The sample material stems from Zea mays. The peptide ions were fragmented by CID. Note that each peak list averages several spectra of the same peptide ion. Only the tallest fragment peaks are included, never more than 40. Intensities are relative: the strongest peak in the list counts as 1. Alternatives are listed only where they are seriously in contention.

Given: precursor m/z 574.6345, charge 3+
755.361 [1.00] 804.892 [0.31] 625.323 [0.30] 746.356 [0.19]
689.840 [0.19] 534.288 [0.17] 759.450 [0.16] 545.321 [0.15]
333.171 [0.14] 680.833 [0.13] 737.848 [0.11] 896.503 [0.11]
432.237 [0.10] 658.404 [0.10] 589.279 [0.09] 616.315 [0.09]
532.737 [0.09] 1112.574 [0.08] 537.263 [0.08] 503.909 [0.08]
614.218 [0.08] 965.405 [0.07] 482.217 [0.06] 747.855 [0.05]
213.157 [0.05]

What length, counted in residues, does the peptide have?
The peptide is 15 residues long.

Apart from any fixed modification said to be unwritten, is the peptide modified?
No modifications to list.

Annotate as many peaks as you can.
{"213.157": "b2", "333.171": "y3", "432.237": "y4", "482.217": "b8++", "503.909": "y13+++", "532.737": "b9++", "545.321": "y5", "589.279": "b10++", "616.315": "y11-H2O++", "625.323": "y11++", "658.404": "y6", "680.833": "y12-H2O++", "689.840": "y12++", "746.356": "y13-H2O++", "755.361": "y13++", "759.450": "y7", "804.892": "y14++", "896.503": "y8", "1112.574": "y10"}

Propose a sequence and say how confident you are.
#1 LVMEHSEHTLLVGEK: 99%